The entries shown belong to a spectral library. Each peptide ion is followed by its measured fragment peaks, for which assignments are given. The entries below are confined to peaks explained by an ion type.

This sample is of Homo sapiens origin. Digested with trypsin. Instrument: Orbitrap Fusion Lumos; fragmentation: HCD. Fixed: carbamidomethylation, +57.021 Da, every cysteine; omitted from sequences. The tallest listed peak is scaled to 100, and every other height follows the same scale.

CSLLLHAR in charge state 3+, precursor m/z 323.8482
110.071	100	imm. H
112.087	8	imm. R-NH3
133.043	9	a1+
158.092	22	y1-NH3+
175.119	71	y1+
192.111	16	y3++
246.156	15	y2+
248.652	8	y4++
383.216	20	y3+
496.299	15	y4+
609.385	10	y5+
Certainty: 95%

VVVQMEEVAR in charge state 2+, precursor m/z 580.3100
171.149	63	a2+
175.119	26	y1+
199.144	57	b2+
246.156	9	y2+
345.225	39	y3+
422.704	12	y7-H2O++
474.268	10	y4+
603.311	27	y5+
734.350	72	y6+
845.386	21	y7-NH3+
862.408	66	y7+
961.475	100	y8+
Certainty: 99%

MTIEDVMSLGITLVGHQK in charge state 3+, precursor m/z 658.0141
173.128	11	SL-CO internal
187.144	21	TI-CO internal
197.128	9	TI-H2O internal
201.123	12	SL internal
205.100	40	a2+
215.085	24	b2-H2O+
215.139	21	TI internal
233.096	37	b2+
243.134	13	IE internal
245.077	12	ED internal
258.145	10	y2-NH3+
275.172	9	y2+
328.170	17	b3-H2O+
344.146	15	EDV internal
358.162	19	IED internal
412.230	11	y3+
457.229	7	IEDV internal
469.253	46	y4+
568.322	35	y5+
576.841	10	y11++
642.359	15	y12++
671.308	10	b6-H2O+
681.406	21	y6+
689.322	9	b6+
691.896	7	y13++
749.412	16	y14++
782.453	69	y7+
805.426	7	y15-NH3++
813.932	27	y15++
870.476	20	y16++
895.532	18	y8+
920.996	8	y17++
952.559	100	y9+
1065.642	29	y10+
1152.675	55	y11+
1283.716	32	y12+
Certainty: 99%

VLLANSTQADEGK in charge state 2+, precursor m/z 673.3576
129.102	41	y1-H2O+
147.113	28	y1+
185.165	86	a2+
204.135	17	y2+
213.160	100	b2+
326.244	19	b3+
333.177	13	y3+
519.243	20	y5+
647.300	15	y6+
748.348	19	y7+
835.377	29	y8+
949.426	65	y9+
1003.443	15	y10-NH3+
1020.462	75	y10+
1133.547	55	y11+
Certainty: 90%

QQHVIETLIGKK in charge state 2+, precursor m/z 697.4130
129.102	28	y1-H2O+
130.086	4	y1-NH3+
147.112	16	y1+
186.123	19	GK internal
187.144	4	TL-CO internal
215.139	9	TL internal
239.114	10	b2-H2O+
240.097	5	b2-NH3+
257.125	6	b2+
275.207	5	y2+
332.229	15	y3+
376.173	8	b3-H2O+
377.157	20	b3-NH3+
394.185	6	b3+
445.313	6	y4+
476.228	15	b4-NH3+
569.355	18	y10++
589.313	6	b5-NH3+
624.860	4	y11-NH3++
659.448	5	y6+
688.406	57	precursor-H2O++
688.904	100	precursor-NH3++
788.486	11	y7+
819.407	4	b7-NH3+
901.572	35	y8+
931.501	6	b8-H2O+
932.492	4	b8-NH3+
1000.637	18	y9+
1137.704	24	y10+
Certainty: 99%

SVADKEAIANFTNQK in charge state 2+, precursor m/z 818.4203
147.113	19	y1+
159.113	75	a2+
187.108	70	b2+
244.129	34	DK internal
257.161	17	y2-H2O+
258.146	44	b3+
275.171	17	y2+
315.166	23	ADK internal
355.163	22	b4-H2O+
372.189	24	y3-NH3+
389.218	40	y3+
490.265	23	y4+
630.316	40	b6+
701.350	54	b7+
809.914	36	precursor-NH3++
814.434	26	b8+
822.414	100	y7+
935.507	60	y8+
1006.539	72	y9+
1135.587	73	y10+
Certainty: 99%